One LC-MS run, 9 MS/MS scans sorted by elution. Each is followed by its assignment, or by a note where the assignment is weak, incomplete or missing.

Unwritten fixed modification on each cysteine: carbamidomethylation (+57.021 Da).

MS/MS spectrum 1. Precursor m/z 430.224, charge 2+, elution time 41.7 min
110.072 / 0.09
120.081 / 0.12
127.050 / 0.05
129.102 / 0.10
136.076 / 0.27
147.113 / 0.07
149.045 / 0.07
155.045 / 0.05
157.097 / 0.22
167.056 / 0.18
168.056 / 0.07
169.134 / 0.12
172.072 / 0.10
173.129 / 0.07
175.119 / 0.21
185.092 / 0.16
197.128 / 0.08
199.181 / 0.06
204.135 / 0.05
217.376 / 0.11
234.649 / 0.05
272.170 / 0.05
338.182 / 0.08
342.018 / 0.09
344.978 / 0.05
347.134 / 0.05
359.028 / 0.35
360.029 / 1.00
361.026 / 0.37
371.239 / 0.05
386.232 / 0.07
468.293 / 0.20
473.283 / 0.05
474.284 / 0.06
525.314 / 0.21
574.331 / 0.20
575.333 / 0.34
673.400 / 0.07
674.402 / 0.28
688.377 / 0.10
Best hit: GNYGPPVR [99%]
Modifications: none
From protein: Rabphilin-3A (RPH3A, Q9Y2J0)
Residues: 227-234
Precursor neutral mass: 858.433 Da
Annotation: 136.076 = immonium Y; 155.045 = b2-17; 172.072 = b2; 175.119 = y1; 234.649 = y4^2+; 371.239 = y3; 468.293 = y4; 525.314 = y5; 688.377 = y6

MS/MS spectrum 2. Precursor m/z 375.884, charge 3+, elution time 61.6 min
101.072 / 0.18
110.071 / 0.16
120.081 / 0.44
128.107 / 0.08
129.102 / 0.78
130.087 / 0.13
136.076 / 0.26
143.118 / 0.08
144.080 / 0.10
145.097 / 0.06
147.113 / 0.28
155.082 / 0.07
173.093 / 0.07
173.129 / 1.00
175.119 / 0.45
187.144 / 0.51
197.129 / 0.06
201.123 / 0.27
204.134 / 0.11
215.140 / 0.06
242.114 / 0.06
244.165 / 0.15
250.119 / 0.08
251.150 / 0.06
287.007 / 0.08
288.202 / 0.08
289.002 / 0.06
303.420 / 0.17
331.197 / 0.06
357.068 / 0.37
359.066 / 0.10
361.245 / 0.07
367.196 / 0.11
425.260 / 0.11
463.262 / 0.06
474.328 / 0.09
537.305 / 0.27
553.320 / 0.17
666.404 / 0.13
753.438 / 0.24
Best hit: TVATSLQHLR [99%]
Modifications: none
From protein: 1-acyl-sn-glycerol-3-phosphate acyltransferase delta (AGPAT4, Q9NRZ5)
Residues: 154-163
Precursor neutral mass: 1124.630 Da
Annotation: 101.072 = immonium Q; 110.071 = immonium H; 173.129 = a2; 175.119 = y1; 201.123 = b2; 244.165 = a3; 288.202 = y2; 425.260 = y3; 463.262 = y8^2+; 553.320 = y4; 666.404 = y5; 753.438 = y6

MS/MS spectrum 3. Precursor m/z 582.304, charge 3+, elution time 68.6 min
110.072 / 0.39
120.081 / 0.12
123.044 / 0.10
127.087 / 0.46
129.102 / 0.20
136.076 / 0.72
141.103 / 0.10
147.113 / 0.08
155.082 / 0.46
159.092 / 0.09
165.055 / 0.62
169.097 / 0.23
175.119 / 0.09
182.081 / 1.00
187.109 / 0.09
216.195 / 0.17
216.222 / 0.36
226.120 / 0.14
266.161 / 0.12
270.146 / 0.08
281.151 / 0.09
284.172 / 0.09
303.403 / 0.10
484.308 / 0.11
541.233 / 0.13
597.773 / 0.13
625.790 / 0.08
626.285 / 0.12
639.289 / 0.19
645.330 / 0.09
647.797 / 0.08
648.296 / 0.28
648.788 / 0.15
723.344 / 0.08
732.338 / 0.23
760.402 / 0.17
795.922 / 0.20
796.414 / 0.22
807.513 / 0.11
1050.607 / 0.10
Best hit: GPASGSTHGGEPLLSLHK [90%]
Modifications: none
From protein: Spectrin beta chain, non-erythrocytic 4 (SPTBN4, Q9H254)
Residues: 2462-2479
Precursor neutral mass: 1743.890 Da
Annotation: 110.072 = immonium H; 127.087 = a2; 129.102 = y1-18; 147.113 = y1; 155.082 = b2; 226.120 = b3; 266.161 = y2-18; 284.172 = y2; 760.402 = y15^2+; 795.922 = y16^2+; 807.513 = y7; 1050.607 = y10

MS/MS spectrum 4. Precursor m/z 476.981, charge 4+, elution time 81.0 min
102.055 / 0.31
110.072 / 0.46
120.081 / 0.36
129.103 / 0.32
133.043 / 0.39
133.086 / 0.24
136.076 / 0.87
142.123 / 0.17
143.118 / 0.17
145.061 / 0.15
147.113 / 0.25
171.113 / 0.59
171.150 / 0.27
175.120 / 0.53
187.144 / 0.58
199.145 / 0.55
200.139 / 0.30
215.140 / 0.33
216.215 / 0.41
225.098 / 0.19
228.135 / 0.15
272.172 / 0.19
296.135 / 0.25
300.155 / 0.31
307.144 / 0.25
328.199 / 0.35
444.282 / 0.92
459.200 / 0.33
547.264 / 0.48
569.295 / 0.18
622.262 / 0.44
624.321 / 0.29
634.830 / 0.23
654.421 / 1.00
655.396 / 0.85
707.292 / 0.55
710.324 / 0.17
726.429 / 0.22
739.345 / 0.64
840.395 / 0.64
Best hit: DGPGFYPHQSLHAWHR [60%]
Precursor neutral mass: 1903.895 Da
Annotation: 110.072 = immonium H; 120.081 = immonium F; 136.076 = immonium Y; 145.061 = a2; 175.120 = y1; 569.295 = y4; 634.830 = y10^2+
Likely interfering peptide: SHAYYVCAWDR, 3+, precursor 476.54. Ions: 225.098 = b2; 296.135 = b3; 459.200 = b4; 547.264 = y4; 622.262 = b5; 707.292 = y5

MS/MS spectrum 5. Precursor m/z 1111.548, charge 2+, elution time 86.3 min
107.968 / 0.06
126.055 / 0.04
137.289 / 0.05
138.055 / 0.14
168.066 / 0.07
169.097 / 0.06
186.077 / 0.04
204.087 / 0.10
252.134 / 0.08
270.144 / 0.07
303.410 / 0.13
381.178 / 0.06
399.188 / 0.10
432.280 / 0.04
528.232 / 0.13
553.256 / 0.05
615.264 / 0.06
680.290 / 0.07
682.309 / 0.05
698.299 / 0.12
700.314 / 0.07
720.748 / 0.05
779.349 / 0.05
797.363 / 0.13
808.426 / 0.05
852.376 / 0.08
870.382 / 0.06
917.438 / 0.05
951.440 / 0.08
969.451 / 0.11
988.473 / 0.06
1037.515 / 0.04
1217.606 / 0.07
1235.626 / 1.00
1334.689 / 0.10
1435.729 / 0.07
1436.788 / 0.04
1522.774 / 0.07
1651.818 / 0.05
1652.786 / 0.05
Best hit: ATPATEESTVPTTQSSAMLATK [90%]
Modifications: none
From protein: CaM kinase-like vesicle-associated protein (CAMKV, Q8NCB2)
Residues: 434-455
Precursor neutral mass: 2221.081 Da
Annotation: 169.097 = internal PA; 252.134 = b3-18; 270.144 = b3; 399.188 = internal PATE; 432.280 = y4; 528.232 = internal PATEE; 553.256 = b6-18; 615.264 = internal PATEES; 682.309 = b7-18; 700.314 = b7; 808.426 = y8; 870.382 = b9-18; 969.451 = b10-18; 1217.606 = y12-18; 1235.626 = y12; 1334.689 = y13; 1435.729 = y14; 1522.774 = y15; 1651.818 = y16

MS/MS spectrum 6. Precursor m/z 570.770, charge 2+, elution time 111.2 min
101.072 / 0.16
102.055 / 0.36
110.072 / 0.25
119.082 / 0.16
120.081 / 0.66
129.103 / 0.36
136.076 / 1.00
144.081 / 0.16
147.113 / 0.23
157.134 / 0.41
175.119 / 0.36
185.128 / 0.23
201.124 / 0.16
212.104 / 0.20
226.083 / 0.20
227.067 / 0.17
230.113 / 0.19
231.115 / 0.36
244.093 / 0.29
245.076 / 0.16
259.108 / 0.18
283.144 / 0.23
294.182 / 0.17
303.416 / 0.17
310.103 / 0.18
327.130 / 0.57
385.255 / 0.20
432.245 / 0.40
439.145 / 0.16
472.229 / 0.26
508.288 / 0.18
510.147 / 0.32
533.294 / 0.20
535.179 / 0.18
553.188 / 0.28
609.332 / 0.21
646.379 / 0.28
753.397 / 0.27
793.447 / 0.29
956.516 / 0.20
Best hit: (pyro)-QFEGSTSFVR [99%]
Modifications: cyclisation to pyroglutamate on the N-terminus
From protein: Syntaxin-binding protein 6 (STXBP6, Q8NFX7)
Residues: 67-76
Precursor neutral mass: 1139.525 Da
Annotation: 101.072 = immonium Q; 102.055 = immonium E; 120.081 = immonium F; 175.119 = y1; 231.115 = a2; 259.108 = b2; 508.288 = y4; 609.332 = y5; 753.397 = y7
Likely interfering peptide: ALYFITPTSK, 2+, precursor 570.82. Ions: 147.113 = y1; 185.128 = b2; 432.245 = y4; 533.294 = y5; 646.379 = y6; 793.447 = y7

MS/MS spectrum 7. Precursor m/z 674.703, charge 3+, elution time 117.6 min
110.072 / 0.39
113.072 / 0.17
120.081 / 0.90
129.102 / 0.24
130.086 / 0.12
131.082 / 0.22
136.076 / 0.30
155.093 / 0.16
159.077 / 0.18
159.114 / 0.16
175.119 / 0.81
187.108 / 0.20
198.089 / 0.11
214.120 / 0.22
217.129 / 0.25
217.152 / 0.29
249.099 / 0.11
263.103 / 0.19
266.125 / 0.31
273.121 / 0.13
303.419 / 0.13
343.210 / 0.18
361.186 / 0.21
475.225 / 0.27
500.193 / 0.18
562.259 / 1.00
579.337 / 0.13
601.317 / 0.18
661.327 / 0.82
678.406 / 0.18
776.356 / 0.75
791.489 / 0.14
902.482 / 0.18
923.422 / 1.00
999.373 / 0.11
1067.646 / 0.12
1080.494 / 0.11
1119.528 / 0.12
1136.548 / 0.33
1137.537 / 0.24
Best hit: HQPYTTQVYLIVHVPAR [90%]
Modifications: none
From protein: IgLON family member 5 (IGLON5, A6NGN9)
Residues: 118-134
Precursor neutral mass: 2021.087 Da
Annotation: 110.072 = immonium H; 136.076 = immonium Y; 175.119 = y1; 249.099 = b2-17; 266.125 = b2; 343.210 = y3; 579.337 = y5; 678.406 = y6; 791.489 = y7; 1067.646 = y9

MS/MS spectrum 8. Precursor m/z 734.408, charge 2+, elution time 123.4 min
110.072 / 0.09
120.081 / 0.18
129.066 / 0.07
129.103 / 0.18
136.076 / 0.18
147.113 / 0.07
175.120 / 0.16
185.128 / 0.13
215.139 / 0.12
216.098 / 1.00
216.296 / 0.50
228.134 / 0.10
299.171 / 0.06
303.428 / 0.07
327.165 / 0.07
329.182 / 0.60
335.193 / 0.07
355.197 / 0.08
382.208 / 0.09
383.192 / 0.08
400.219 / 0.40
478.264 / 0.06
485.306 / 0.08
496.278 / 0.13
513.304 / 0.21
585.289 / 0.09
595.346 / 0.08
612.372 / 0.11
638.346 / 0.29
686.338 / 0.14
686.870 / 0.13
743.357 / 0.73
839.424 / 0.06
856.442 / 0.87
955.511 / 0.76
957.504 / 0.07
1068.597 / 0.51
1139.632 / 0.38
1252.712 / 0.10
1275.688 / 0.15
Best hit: TNLALVIGTHSWR [99%]
Modifications: none
From protein: Sodium/calcium exchanger 2 (SLC8A2, Q9UPR5)
Residues: 680-692
Precursor neutral mass: 1466.801 Da
Annotation: 110.072 = immonium H; 175.120 = y1; 185.128 = internal LA; 216.098 = b2; 228.134 = internal NL; 299.171 = internal NLA; 329.182 = b3; 382.208 = b4-18; 383.192 = b4-17; 400.219 = b4; 478.264 = y8^2+; 485.306 = a5; 496.278 = b5-17; 513.304 = b5; 585.289 = y4; 595.346 = b6-17; 612.372 = b6; 638.346 = b12-18^2+; 686.338 = y5; 743.357 = y6; 839.424 = y7-17; 856.442 = y7; 955.511 = y8; 1068.597 = y9; 1139.632 = y10; 1252.712 = y11; 1275.688 = b12-18

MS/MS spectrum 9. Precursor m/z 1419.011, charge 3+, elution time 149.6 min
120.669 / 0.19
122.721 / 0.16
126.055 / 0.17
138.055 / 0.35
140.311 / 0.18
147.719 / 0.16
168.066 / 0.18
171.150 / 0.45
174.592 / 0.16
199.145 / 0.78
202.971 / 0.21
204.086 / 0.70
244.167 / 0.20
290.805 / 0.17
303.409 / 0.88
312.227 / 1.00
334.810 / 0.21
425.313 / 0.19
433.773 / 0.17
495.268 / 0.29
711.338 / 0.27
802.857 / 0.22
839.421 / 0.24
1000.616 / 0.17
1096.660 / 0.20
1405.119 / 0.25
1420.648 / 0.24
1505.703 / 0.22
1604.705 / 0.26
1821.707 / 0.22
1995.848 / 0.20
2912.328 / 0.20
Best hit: VVLLSNTQTQYSIEIQNVDVYDEGPYTCSVQTDNHPK [60%]
Precursor neutral mass: 4254.011 Da
Annotation: 171.150 = a2; 199.145 = b2; 244.167 = y2; 312.227 = b3; 425.313 = b4; 495.268 = y4; 711.338 = y6

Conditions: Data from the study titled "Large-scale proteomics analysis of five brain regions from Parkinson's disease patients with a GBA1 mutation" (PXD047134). The sample was obtained from Homo sapiens. Tissue lysed in 5% SDS, S-Trap digestion with trypsin, nanoUPLC C18 (T3 HSS) 150 min gradient, Q Exactive HFX, data-dependent acquisition Top20. The sample: material: brain tissue; clinical group: idiopathic Parkinson's disease. Proteolysis was carried out with trypsin. Note that fragmentation was by HCD.